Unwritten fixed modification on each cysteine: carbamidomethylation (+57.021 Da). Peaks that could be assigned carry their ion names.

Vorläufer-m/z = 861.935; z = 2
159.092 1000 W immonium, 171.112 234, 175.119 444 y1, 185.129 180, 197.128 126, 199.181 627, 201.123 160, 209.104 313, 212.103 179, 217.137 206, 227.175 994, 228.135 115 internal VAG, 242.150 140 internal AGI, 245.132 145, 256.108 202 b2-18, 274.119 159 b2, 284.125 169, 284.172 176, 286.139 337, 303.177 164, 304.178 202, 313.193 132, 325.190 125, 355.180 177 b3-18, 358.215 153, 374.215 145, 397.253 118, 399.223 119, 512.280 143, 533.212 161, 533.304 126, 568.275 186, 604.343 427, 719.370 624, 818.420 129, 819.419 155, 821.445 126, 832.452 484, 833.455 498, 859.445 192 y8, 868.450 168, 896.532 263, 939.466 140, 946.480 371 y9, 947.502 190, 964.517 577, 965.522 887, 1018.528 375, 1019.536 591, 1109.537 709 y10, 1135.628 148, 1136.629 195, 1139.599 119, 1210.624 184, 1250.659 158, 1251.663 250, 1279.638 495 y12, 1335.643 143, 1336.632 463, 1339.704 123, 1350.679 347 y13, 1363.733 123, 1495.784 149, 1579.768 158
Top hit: WSVAGIYSGGAWIAER
Confidence: 0.90
Lower-ranked matches: none
Mods: none; Monoisotopic mass: 1721.8526 Da; Bond coverage: 7 of 15; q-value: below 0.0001; Protein match: Bifunctional protein: pyrimidine operon regulatory protein/uracil phosphoribosyltransferase (UPRTase) (pyrR, Q1LJR2); Residues: 32-47; Stretches of unproven order: W1-S2, G5-I6, G9-E15

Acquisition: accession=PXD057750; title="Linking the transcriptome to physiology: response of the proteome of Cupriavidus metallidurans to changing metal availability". The sample material stems from Cupriavidus metallidurans CH34. Conditions of this sample: medium: Tris-buffered mineral salt medium with sodium gluconate. Proteolysis was carried out with trypsin. The mass spectrometer used was Orbitrap Exploris 480, with HCD as the fragmentation method.